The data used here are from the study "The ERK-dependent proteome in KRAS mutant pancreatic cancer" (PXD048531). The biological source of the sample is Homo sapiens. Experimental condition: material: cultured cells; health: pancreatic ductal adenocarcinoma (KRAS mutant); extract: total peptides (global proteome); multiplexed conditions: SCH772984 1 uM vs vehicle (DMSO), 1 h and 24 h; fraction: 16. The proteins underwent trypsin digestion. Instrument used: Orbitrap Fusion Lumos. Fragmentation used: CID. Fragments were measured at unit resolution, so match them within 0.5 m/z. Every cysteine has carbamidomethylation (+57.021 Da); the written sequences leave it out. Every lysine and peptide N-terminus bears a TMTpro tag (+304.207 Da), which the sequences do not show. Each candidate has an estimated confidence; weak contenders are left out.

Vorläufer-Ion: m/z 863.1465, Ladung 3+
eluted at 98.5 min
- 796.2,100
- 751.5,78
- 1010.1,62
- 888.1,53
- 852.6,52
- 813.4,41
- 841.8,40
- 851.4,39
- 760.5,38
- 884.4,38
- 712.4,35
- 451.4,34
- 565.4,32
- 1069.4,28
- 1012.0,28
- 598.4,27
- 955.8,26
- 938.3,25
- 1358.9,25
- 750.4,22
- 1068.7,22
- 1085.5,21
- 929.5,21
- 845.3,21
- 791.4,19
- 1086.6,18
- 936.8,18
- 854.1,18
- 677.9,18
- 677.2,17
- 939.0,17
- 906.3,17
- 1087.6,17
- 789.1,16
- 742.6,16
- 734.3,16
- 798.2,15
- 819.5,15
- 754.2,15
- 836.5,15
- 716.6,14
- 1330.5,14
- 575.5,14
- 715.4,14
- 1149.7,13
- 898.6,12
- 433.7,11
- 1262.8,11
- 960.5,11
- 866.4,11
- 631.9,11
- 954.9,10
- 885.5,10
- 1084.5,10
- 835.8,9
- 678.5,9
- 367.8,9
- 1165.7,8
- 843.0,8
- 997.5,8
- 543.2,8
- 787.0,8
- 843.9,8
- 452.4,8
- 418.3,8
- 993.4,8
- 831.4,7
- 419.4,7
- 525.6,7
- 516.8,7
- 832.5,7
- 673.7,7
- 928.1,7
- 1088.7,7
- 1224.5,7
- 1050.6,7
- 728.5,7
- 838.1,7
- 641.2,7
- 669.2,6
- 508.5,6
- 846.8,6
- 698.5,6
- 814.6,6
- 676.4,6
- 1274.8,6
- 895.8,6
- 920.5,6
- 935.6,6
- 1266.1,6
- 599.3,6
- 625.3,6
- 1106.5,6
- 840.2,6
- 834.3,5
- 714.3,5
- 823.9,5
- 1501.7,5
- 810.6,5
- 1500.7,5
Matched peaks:
b_13++: 796.2
b_12-H2O++: 751.5
b_15++: 888.1
b_14++: 852.6
y_4+: 813.4
y_13++: 841.8
b_12++: 760.5
y_5+: 884.4
y_3+: 712.4
y_1+: 451.4
y_2+: 598.4
y_7+: 1068.7
b_16-H2O++: 929.5
b_16++: 939.0
y_12-H2O++: 789.1
y_12++: 798.2
b_5+: 819.5
b_9++: 575.5
b_9+: 1149.7
b_10+: 1262.8
y_5-H2O+: 866.4
b_10++: 631.9
y_5+ 13C: 885.5
y_6+: 997.5
b_13-H2O++: 787.0
y_1+ 13C: 452.4
b_7+: 993.4
y_4+ 13C: 814.6
y_2+ 13C: 599.3
Ranked matches:
1) QVSSLSSGVIQEALATNM(ox)K (99%)
Chemical formula: C98[13C]14H193N25[15N]4O37S; Calculated monoisotopic mass: 2586.4184 Da; Error: -0.3 ppm; Matched intensity: 46%; Taxon: Homo sapiens; Order taken from the database: Q1-L5, G8-V9, Q11-E12